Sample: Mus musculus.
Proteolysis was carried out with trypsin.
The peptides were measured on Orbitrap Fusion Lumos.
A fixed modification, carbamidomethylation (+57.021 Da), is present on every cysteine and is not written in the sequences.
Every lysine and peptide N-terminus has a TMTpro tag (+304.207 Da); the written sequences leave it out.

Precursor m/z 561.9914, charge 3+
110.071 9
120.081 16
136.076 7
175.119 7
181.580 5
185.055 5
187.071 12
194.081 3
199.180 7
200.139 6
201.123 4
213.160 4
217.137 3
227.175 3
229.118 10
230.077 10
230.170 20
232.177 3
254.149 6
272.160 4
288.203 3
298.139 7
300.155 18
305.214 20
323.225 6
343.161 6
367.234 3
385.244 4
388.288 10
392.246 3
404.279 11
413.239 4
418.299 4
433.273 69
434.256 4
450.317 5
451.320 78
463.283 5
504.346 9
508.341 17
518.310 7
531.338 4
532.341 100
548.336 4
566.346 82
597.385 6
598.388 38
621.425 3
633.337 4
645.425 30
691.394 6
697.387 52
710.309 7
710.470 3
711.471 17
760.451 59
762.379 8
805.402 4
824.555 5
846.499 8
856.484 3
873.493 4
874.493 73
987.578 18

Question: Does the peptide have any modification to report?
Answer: No, none.

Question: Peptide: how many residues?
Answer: A total of 9 residues.

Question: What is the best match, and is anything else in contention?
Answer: QVLDNLMDK 0.99

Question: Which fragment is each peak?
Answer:
* 451.320 = y1
* 566.346 = y2
* 697.387 = y3
* 433.273 = b1
* 532.341 = b2
* 645.425 = b3
* 760.451 = b4
* 874.493 = b5
* 987.578 = b6
* 548.336 = y2-H2O
* 856.484 = b5-H2O
* 504.346 = a2
* 846.499 = a5
* 201.123 = internal LD-CO
* 213.160 = internal VL
* 229.118 = internal LD
* 230.077 = internal DN
* 343.161 = internal LDN
* 305.214 = tag ion

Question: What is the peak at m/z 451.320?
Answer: The peak at m/z 451.320 is y1: the last residue (K), charge 1+.

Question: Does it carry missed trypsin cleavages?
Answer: No missed cleavages.

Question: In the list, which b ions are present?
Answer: b1, b2, b3, b4, b5 and b6.